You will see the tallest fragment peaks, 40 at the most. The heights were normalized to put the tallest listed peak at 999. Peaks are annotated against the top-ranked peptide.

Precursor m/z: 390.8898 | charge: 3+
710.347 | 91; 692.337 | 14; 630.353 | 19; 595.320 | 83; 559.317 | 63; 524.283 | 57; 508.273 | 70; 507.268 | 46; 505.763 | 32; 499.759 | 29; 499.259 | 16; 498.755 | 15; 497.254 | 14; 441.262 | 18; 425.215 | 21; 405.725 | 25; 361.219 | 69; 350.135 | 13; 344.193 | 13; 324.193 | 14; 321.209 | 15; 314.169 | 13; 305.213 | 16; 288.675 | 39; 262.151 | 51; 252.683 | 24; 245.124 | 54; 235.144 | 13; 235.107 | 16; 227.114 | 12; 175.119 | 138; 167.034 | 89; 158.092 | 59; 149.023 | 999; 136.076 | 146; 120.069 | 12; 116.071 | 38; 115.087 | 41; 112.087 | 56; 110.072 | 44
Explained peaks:
- R-17 immonium, 112.09
- Y immonium, 136.08
- y1-17, 158.09
- y1, 175.12
- y2-17, 245.12
- y2, 262.15
- b2(2+), 288.68
- whole tag, 305.21
- b3(2+), 324.19
- y3-17, 344.19
- int DAY, 350.14
- y3, 361.22
- b4(2+), 405.73
- y4, 524.28
- b2-17, 559.32
- y5, 595.32
- b3-17, 630.35
- y6-18, 692.34
- y6, 710.35
Peptide candidates: {"[+304.2071]-RDAYVSR": 0.99}
Chemical formula: C44[13C]7H84N14[15N]2O15; Precursor error: -0.2 ppm; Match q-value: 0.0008; Protein's organism: Homo sapiens; Precursor neutral mass: 1169.648 Da; Stretches of unproven order: none

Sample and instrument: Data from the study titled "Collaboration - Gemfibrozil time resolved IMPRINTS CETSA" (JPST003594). The sample under study is from Homo sapiens. Experimental condition: strain: PC3; fraction: 5. Proteins were digested with trypsin. Fragmentation was carried out by HCD, with Q Exactive as the instrument.